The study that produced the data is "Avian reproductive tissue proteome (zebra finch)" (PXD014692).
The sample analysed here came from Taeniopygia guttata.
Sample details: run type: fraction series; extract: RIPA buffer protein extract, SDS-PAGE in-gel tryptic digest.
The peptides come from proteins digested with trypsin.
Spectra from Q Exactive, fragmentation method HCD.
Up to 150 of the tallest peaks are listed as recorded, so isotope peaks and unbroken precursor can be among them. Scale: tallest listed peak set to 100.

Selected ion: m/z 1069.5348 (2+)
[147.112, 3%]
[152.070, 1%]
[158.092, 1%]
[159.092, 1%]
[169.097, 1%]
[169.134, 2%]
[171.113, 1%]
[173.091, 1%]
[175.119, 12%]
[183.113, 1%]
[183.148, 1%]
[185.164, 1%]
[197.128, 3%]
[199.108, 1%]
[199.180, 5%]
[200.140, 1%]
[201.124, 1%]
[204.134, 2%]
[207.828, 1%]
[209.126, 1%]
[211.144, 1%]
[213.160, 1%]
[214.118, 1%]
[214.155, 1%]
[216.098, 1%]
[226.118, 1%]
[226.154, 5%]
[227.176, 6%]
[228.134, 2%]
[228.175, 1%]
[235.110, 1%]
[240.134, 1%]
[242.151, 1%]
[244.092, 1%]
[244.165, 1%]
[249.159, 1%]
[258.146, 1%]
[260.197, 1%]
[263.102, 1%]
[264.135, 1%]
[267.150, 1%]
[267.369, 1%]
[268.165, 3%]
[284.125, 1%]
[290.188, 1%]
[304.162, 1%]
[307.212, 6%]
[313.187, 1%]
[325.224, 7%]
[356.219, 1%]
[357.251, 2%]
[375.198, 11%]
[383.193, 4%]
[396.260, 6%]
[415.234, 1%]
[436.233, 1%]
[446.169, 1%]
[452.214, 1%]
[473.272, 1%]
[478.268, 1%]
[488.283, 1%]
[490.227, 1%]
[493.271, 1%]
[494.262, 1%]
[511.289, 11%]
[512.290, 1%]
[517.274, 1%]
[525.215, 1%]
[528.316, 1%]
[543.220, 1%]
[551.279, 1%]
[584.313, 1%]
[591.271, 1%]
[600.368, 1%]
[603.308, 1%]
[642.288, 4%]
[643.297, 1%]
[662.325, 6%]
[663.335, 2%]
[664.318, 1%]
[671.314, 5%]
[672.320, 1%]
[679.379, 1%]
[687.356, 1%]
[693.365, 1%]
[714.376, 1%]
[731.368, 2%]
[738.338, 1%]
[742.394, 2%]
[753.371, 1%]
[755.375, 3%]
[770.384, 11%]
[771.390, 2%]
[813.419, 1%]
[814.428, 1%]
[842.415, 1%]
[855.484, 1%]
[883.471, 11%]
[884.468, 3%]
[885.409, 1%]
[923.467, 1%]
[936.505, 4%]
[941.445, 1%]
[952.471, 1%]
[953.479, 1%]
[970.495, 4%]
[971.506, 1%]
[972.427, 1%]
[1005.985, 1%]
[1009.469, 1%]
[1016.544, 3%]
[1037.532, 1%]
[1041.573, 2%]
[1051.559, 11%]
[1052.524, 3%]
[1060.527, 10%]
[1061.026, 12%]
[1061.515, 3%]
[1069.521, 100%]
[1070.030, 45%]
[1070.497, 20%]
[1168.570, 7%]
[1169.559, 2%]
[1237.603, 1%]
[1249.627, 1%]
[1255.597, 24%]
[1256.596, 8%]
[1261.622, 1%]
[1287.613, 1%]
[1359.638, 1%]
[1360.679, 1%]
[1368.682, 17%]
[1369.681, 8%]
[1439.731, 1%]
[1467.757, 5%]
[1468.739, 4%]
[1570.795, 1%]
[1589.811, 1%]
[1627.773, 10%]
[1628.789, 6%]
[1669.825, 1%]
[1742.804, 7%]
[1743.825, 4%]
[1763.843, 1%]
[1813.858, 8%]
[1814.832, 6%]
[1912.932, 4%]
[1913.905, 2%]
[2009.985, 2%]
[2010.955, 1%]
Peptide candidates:
* KPVADC(+57.02)VISVPSFFTDAER (99%)
Chemical formula: C95H148N24O30S | Backbone bonds with an ion: 17 of 18 | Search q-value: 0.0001 | Protein: Heat shock 70 kDa protein 4L (H0YV26) | Order taken from the database: V10-P11
What each peak is: y11 1255.597; y12 1368.682; y1 175.119; p-H2O^2 iso1 1061.026; b7 770.384; b8 883.471; b10-H2O 1051.559; y3 375.198; b5 511.289; y14 1627.773; p-H2O^2 1060.527; y12 iso1 1369.681; y16 1813.858; y11 iso1 1256.596; b3 325.224; y10 1168.570; y15 1742.804; b3-H2O 307.212; y14 iso1 1628.789; b4 396.260; y13 1467.757; b2 226.154; b6 671.314; b9 970.495; internal-PVADC(+57.02)V 642.288; internal-PVAD 383.193; y17 1912.932; b10-NH3 1052.524; b8 iso1 884.468; internal-PVA 268.165; internal-PV 197.128; a7 742.394; b7 iso1 771.390; internal-PV-CO 169.134; y18 2009.985; internal-VI 213.160; y6 738.338; internal-PVADC(+57.02) 543.220; internal-VI-CO 185.164; b6 iso1 672.320; b5 iso1 512.290; internal-SF 235.110; internal-IS 201.124; y5 591.271; y1-NH3 158.092; y8 972.427; y2 304.162; internal-PVADC(+57.02)V iso1 643.297; y4 490.227; b7-NH3 753.371; y7 885.409; b9 iso1 971.506; b16 1763.843; y11-H2O 1237.603; internal-VA 171.113; internal-IS-H2O 183.113; b2-NH3 209.126; b5-NH3 494.262; b5-H2O 493.271; internal-VADC(+57.02) 446.169